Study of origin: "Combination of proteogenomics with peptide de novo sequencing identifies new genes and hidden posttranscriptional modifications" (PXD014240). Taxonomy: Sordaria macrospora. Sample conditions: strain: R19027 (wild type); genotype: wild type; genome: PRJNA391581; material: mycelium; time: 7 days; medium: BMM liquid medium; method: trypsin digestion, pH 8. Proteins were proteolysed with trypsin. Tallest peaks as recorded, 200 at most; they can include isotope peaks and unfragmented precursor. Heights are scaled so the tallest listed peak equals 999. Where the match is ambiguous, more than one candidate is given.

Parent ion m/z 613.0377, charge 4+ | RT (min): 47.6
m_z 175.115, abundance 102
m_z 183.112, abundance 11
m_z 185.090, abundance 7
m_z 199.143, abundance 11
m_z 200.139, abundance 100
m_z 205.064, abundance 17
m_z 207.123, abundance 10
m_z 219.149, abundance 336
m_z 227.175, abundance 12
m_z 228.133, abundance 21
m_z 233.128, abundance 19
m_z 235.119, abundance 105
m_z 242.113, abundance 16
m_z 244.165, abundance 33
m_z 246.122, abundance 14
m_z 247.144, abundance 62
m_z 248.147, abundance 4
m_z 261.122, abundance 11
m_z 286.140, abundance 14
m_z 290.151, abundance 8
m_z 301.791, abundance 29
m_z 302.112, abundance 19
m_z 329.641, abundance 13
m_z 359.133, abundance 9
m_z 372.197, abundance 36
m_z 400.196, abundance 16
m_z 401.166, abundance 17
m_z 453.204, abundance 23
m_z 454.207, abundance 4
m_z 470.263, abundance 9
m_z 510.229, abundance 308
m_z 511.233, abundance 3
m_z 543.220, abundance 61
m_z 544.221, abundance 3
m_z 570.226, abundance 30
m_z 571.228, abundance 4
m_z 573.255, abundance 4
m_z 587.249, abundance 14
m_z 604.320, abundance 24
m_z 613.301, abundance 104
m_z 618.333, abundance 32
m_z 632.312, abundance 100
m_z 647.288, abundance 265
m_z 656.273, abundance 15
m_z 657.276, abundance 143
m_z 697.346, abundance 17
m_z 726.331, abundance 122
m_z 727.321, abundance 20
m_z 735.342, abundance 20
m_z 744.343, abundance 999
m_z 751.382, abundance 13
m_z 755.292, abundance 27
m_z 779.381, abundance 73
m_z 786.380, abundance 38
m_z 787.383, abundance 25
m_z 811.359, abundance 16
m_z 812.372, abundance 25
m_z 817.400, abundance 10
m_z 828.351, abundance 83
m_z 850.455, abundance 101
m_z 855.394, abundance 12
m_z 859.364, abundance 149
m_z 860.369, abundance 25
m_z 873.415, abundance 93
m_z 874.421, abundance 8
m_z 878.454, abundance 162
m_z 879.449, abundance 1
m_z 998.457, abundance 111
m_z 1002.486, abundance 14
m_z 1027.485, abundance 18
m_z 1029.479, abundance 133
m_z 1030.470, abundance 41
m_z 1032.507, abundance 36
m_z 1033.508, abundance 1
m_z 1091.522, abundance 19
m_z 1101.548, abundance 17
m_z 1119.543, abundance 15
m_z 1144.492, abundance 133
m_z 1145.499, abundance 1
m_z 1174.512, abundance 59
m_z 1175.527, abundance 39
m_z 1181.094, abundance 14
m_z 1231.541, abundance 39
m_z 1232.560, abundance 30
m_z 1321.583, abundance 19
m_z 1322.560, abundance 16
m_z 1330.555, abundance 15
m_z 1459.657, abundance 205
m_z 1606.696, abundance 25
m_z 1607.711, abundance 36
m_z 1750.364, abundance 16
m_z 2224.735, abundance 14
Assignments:
- y1 +R, 175.115
- y3 +YD, 453.204
- y4 +G, 510.229
- y5 +H, 647.288
- y6 +P, 744.343
- y7 +D, 859.364
- y9 +GI, 1029.479
- y10 +D, 1144.492
- y11 +W, 1330.555
- b2 +VF, 247.144
- b5 +TNR, 618.333
- b7 +PY, 878.454
- b9 +PG, 1032.507
- b10 +S, 1119.543
- y6-H2O, 726.331
- y6-NH3, 727.321
- y11-NH3 2+, 657.276
- b10-H2O, 1101.548
- b13-H2O, 1459.657
- a2, 219.149
- a7, 850.455
- PH-CO internal, 207.123
- PY-CO internal, 233.128
- PH internal, 235.119
- PGS internal, 242.113
- PY internal, 261.122
- DGI internal, 286.140
- WD internal, 302.112
- WDG internal, 359.133
- TNR internal, 372.197
- DGID internal, 401.166
- PGSWD internal, 543.220
- PHGYD internal, 570.226
- b2 13C, 248.147
- y3 13C, 454.207
- y4 13C, 511.233
- PGSWD internal 13C, 544.221
- PHGYD internal 13C, 571.228
- y7 13C, 860.369
- b9 13C, 1033.508
- y10 13C, 1145.499
First choice: VFTNRPYPGSWDGIDPHGYDR
Estimated probability: 0.99
Close rivals: none
Mods: none | Molecular formula: C111H153N31O33 | Intensity explained: 71% | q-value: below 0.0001 | From protein: Uncharacterized protein (SMACR_09199, A0A8S9A4K1) | Protein positions: 193-213 | Organism: Sordaria macrospora